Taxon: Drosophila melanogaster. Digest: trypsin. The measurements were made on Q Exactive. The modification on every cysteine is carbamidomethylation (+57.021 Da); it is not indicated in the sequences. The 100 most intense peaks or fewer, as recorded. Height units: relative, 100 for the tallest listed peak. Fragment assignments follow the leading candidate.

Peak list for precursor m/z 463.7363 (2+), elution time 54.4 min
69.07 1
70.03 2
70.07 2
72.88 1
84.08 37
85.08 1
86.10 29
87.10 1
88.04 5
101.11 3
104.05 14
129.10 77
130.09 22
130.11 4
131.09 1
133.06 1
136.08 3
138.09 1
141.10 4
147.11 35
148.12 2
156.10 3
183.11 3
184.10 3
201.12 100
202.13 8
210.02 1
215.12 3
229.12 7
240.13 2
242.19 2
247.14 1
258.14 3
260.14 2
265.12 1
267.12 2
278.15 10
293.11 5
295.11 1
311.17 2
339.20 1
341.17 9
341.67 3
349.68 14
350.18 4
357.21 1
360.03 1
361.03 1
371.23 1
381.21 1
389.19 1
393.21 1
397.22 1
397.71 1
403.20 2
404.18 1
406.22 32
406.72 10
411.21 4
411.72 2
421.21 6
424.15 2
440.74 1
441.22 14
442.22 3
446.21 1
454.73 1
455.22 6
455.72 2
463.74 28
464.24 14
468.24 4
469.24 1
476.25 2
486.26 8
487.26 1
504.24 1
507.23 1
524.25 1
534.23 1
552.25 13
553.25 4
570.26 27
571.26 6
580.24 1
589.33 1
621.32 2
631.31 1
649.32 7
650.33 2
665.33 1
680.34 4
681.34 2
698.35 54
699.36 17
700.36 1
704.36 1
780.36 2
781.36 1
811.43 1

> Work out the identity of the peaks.
147.11 y1
278.15 y2
441.22 y3
570.26 y4
698.35 y5
349.68 y5^2+
811.43 y6
406.22 y6^2+
229.12 b2
357.21 b3
486.26 b4
649.32 b5
780.36 b6
129.10 y1-H2O
130.09 y1-NH3
260.14 y2-H2O
552.25 y4-H2O
680.34 y5-H2O
341.17 y5-NH3^2+
397.22 y6-H2O^2+
397.71 y6-NH3^2+
339.20 b3-H2O
468.24 b4-H2O
631.31 b5-H2O
88.04 a1
201.12 a2
621.32 a5
454.73 parent-H2O^2+
455.22 parent-NH3^2+
463.74 parent^2+
240.13 int KE-H2O
242.19 int IK
258.14 int KE
265.12 int EY-CO
267.12 int YM-CO
293.11 int EY
295.11 int YM
371.23 int IKE
403.20 int KEY-H2O
421.21 int KEY
424.15 int EYM
84.08 immonium K-NH3
86.10 immonium L/I
101.11 immonium K
104.05 immonium M
136.08 immonium Y
85.08 immonium K-NH3 13C
87.10 immonium L/I 13C
130.11 y1-H2O 13C
131.09 y1-NH3 13C
148.12 y1 13C
202.13 a2 13C
341.67 y5-NH3^2+ 13C
350.18 y5^2+ 13C
406.72 y6^2+ 13C
442.22 y3 13C
455.72 parent-NH3^2+ 13C
464.24 parent^2+ 13C
487.26 b4 13C
553.25 y4-H2O 13C
571.26 y4 13C
650.33 b5 13C
681.34 y5-H2O 13C
699.36 y5 13C
700.36 y5 13C2
781.36 b6 13C

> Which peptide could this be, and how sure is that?
DIKEYMK (confidence 0.99)